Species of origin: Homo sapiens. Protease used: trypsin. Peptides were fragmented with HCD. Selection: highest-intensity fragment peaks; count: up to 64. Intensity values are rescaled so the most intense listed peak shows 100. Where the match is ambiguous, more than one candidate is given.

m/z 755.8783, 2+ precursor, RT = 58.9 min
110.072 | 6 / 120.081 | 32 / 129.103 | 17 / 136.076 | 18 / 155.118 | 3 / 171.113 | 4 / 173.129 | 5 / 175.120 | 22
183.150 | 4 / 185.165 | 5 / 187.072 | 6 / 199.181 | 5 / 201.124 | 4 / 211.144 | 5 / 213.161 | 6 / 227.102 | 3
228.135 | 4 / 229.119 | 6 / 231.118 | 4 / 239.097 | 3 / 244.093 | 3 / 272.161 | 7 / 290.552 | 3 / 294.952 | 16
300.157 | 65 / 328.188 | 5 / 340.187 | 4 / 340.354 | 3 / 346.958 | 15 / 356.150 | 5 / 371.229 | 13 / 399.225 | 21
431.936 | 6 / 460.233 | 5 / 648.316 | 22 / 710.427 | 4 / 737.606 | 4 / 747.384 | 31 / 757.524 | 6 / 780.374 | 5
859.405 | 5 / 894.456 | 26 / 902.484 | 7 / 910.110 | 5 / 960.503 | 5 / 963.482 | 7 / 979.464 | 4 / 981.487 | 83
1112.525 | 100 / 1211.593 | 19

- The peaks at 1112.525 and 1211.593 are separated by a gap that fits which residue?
  The residue mass of valine (V) is 99.068, which matches the gap of 99.068.

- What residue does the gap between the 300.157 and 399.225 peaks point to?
  They sit 99.068 apart, and that matches valine (V) (residue mass 99.068).

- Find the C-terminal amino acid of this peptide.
  Arginine, written R.

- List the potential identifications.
  - ADLVMSFVNMVER	almost certain

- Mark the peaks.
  {"imm. F": 120.081, "y1": 175.120, "LV-CO internal": 185.165, "b2": 187.072, "DL-CO internal": 201.124, "LV internal": 213.161, "DL internal": 229.119, "VM internal": 231.118, "a3": 272.161, "b3": 300.157, "DLV internal": 328.188, "a4": 371.229, "b4": 399.225, "y5": 648.316, "y6": 747.384, "y7": 894.456, "y8-H2O": 963.482, "y8": 981.487, "y9": 1112.525, "y10": 1211.593}

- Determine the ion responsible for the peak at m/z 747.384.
  m/z 747.384 represents y6, namely the last 6 residues (VNMVER), charge 1+.